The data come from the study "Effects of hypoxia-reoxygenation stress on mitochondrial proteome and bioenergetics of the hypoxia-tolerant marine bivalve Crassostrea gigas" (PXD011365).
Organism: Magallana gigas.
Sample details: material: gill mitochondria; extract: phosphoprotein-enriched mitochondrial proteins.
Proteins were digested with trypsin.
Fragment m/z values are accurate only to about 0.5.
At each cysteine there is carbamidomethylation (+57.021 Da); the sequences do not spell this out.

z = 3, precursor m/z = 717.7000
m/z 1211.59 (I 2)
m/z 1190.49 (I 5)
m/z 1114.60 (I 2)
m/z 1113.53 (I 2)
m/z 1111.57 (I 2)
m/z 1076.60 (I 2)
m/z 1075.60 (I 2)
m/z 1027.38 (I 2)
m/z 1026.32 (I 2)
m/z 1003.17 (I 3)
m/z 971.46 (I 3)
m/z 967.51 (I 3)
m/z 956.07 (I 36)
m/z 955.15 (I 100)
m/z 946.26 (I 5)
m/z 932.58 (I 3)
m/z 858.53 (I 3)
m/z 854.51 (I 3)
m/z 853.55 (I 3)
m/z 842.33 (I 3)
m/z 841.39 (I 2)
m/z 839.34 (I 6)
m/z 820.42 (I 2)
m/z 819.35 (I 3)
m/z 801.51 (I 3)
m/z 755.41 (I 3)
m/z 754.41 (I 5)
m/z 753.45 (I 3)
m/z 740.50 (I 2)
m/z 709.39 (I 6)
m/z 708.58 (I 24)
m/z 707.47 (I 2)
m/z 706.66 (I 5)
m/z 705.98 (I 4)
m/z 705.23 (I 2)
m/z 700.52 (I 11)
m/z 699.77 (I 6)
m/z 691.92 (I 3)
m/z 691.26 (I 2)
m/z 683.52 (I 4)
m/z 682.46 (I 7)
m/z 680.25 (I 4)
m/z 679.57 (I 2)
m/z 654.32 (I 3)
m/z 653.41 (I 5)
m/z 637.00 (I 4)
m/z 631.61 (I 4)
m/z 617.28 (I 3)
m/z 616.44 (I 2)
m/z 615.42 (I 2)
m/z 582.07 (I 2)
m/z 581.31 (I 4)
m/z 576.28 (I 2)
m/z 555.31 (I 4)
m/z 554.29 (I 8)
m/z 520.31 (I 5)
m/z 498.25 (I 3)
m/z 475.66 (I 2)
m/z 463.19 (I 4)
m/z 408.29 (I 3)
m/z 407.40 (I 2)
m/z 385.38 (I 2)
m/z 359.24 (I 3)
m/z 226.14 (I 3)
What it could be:
1) NKPESLATVDEQWVAQHAK: very strong
PTMs: none
Formula: C94H147N27O31
Calculated monoisotopic mass: 2150.0756 Da
Residues the ladder does not order: N1-K2, P3-A7, D10-Q12, A15-A18
Ion assignments: y17++ at 955.15 | y5 at 554.29 | y7 at 839.34 | y6 at 653.41 | y5 isotope at 555.31 | b18++ at 1003.17 | b8 at 841.39 | y10 at 1211.59 | b7 at 740.50